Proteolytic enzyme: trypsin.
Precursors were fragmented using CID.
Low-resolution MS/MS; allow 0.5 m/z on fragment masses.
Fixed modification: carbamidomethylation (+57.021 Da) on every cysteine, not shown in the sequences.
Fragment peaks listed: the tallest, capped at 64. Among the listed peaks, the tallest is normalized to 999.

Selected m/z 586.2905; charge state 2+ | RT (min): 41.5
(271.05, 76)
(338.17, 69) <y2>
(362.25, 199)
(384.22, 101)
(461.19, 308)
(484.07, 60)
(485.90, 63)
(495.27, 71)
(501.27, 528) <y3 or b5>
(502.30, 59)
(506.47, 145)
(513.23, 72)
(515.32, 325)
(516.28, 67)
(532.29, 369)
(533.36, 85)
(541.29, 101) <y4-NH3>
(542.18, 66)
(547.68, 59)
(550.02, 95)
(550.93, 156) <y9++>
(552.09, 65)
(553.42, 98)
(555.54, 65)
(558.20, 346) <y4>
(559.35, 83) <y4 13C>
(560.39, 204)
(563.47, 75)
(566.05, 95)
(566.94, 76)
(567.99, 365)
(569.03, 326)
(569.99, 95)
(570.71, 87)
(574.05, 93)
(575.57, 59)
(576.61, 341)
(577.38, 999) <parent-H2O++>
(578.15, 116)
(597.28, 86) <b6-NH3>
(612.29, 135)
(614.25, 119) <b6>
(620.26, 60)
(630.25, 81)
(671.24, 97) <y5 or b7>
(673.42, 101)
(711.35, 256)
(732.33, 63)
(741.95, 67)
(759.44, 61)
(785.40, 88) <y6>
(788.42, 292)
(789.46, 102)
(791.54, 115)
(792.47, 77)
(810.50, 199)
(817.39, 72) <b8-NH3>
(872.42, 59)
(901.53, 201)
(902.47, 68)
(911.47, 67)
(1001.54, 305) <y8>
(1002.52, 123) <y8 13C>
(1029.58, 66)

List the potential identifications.
- AVTDNLGYYR	99%

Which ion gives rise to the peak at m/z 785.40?
For m/z 785.40, the assignment is y6: the last 6 residues (NLGYYR), charge 1+.

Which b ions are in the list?
b6.

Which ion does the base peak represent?
The ion at m/z 577.38 is parent-H2O++, corresponding to the whole peptide after loss of water.